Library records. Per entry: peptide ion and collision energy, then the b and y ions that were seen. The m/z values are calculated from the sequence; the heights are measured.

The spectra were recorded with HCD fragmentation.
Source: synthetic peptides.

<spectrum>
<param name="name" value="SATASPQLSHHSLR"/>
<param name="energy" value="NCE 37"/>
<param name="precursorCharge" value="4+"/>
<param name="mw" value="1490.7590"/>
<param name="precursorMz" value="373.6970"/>
<mass>159.0764 175.1190 256.6506 260.1241 288.2030 325.1801 331.1612 358.8650 368.6961 375.2350 418.1932 425.2381 512.2939 537.7938 581.3098 649.3528 736.3849 849.4689 977.5275</mass>
<height>264 546 182 161 151 330 15 48 151 612 47 94 999 75 21 278 424 282 83</height>
<label>"b2" "y1" "y4(2+)" "b3" "y2" "y5(2+)" "b4" "y9(3+)" "y6(2+)" "y3" "b5" "y7(2+)" "y4" "y9(2+)" "y10(2+)" "y5" "y6" "y7" "y8"</label>
</spectrum>

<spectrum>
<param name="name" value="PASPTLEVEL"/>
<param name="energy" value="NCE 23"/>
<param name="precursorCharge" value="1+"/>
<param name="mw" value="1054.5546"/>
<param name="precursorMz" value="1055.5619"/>
<mass>454.2296 567.3137 696.3563 795.4247 800.4400 887.4720 924.4673</mass>
<height>82 292 689 999 411 201 798</height>
<label>"b5" "b6" "b7" "b8" "y7" "y8" "b9"</label>
</spectrum>

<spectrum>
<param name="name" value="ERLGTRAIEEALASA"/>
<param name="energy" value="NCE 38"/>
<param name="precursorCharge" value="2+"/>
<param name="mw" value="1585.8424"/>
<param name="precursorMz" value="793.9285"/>
<mass>177.0870 286.1510 513.7881 578.3094 613.8280 670.3701 705.8886 729.4072 749.4046 1301.7059</mass>
<height>404 181 405 989 999 774 330 746 418 307</height>
<label>"y2" "b2" "b9(2+)" "b10(2+)" "b11(2+)" "b12(2+)" "b13(2+)" "y14(2+)" "b14(2+)" "y13"</label>
</spectrum>

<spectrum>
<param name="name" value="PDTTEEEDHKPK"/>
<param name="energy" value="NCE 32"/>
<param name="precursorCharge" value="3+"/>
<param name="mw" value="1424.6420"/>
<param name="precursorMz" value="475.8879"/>
<mass>147.1128 213.0870 244.1656 255.1634 312.6768 314.1347 372.2605 377.1981 441.7194 544.2249 556.7646 607.2884 664.8019 753.3890 882.4316 1011.4742</mass>
<height>288 478 503 260 122 213 246 88 116 121 430 698 999 178 136 117</height>
<label>"y1" "b2" "y2" "y4(2+)" "y5(2+)" "b3" "y3" "y6(2+)" "y7(2+)" "b5" "y9(2+)" "y10(2+)" "y11(2+)" "y6" "y7" "y8"</label>
</spectrum>

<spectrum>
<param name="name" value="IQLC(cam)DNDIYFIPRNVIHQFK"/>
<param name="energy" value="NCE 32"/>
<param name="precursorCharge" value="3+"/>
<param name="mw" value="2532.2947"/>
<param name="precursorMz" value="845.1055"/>
<mass>147.1128 242.1499 294.1812 355.2340 422.2398 559.2987 569.8276 626.3697 672.3828 699.9039 781.4355 837.9775 895.4910 952.5125 1010.0260 1090.0413 1120.5676 1138.6479 1146.5834 1251.7321 1398.8004 1561.8638</mass>
<height>28 999 90 126 140 212 102 59 23 97 232 171 91 157 251 375 19 305 651 66 75 52</height>
<label>"y1" "b2" "y2" "b3" "y3" "y4" "y9(2+)" "y10(2+)" "y5" "y11(2+)" "y12(2+)" "y13(2+)" "y14(2+)" "y15(2+)" "y16(2+)" "y17(2+)" "b18(2+)" "y9" "y18(2+)" "y10" "y11" "y12"</label>
</spectrum>

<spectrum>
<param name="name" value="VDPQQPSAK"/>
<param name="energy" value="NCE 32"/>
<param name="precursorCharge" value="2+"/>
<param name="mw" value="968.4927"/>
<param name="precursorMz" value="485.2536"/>
<mass>147.1128 215.1026 218.1499 305.1819 329.6796 378.2060 402.2347 435.7194 530.2933 568.2725 658.3519 755.4046 870.4316</mass>
<height>44 159 31 14 7 999 222 38 65 7 54 330 36</height>
<label>"y1" "b2" "y2" "y3" "y6(2+)" "y7(2+)" "y4" "y8(2+)" "y5" "b5" "y6" "y7" "y8"</label>
</spectrum>

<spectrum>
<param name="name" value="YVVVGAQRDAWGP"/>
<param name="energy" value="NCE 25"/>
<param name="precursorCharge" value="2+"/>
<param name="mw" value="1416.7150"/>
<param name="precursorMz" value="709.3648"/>
<mass>116.0706 173.0921 263.1390 359.1714 362.2074 430.2085 461.2758 479.2305 494.7642 518.2973 528.7647 530.2827 545.2354 578.2989 589.3344 623.3224 627.8331 651.8331 701.3365 717.3930 829.3951 873.4941 900.4323 957.4537 988.5211 1056.5221 1059.5582 1155.5906 1245.6375 1302.6589</mass>
<height>322 891 963 171 816 7 168 16 20 47 118 40 11 220 39 88 6 249 101 19 142 35 176 999 31 595 324 336 456 167</height>
<label>"y1" "y2" "b2" "y3" "b3" "y4" "b4" "y9(2+)" "b9(2+)" "b5" "y10(2+)" "b10(2+)" "y5" "y11(2+)" "b6" "b11(2+)" "y12(2+)" "b12(2+)" "y6" "b7" "y7" "b8" "y8" "y9" "b9" "y10" "b10" "y11" "b11" "b12"</label>
</spectrum>

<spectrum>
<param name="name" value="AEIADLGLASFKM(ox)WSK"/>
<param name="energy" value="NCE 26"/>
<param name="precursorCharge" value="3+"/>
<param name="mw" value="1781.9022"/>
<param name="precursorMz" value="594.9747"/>
<mass>147.1128 201.0870 234.1448 314.1711 385.2082 420.2242 500.2351 500.7497 557.2917 567.2595 585.8024 642.3445 695.3545 699.8579 735.3765 783.4247 791.9185 842.4229 856.4398 929.4550 1000.4921 1113.5762 1170.5975</mass>
<height>30 448 19 88 7 19 7 11 32 19 171 184 20 384 915 26 999 26 67 69 77 24 39</height>
<label>"y1" "b2" "y2" "b3" "b4" "y3" "b5" "y8(2+)" "y9(2+)" "y4" "y10(2+)" "y11(2+)" "y5" "y12(2+)" "y13(2+)" "b8" "y14(2+)" "y6" "y15(2+)" "y7" "y8" "y9" "y10"</label>
</spectrum>